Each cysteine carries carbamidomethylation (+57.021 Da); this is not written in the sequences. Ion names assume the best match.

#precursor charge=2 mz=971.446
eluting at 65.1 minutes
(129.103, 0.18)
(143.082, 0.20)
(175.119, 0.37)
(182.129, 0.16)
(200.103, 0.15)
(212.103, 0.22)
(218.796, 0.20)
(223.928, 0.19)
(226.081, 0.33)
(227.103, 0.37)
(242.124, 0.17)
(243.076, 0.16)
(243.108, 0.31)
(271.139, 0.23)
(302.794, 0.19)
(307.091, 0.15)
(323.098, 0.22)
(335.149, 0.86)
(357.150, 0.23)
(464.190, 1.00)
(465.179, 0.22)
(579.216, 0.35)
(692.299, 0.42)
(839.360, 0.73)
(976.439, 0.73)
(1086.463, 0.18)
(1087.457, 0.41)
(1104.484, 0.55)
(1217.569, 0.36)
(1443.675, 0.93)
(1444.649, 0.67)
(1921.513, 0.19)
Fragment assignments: 464.190 [y3] | 1443.675 [y11] | 335.149 [y2] | 976.439 [y7] | 839.360 [y6] | 1104.484 [y8] | 692.299 [y5] | 1087.457 [y8-NH3] | 175.119 [y1] | 227.103 [internal PE] | 1217.569 [y9] | 579.216 [y4] | 243.108 [internal QN] | 357.150 [internal QNN] | 271.139 [b3] | 212.103 [internal NP] | 143.082 [b2] | 1086.463 [y8-H2O] | 200.103 [internal AQ]
Peptide call: AAQNNPEIQHFIDECR - 0.99
PTMs: only the fixed ones | Elemental formula: C81H124N26O28S | Calculated monoisotopic mass: 1940.8799 Da | Intensity explained: 74% | Backbone bonds with an ion: 12 of 15 | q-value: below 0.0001 | Protein: Leucine--tRNA ligase (leuS, B4EV14) | Species: Proteus mirabilis | Neutral mass: 1940.877 Da | Residues whose order the peaks leave open: P6-E7

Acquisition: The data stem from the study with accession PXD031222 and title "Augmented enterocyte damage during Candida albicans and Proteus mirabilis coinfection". The study's record names Candida albicans and Proteus mirabilis HI4320. Conditions of this sample: strain: HI4320; medium: KBM cell culture medium; treatment: none (unconditioned medium); time: 5 h. Peptides were generated by digestion with trypsin. Instrument = Q Exactive HF.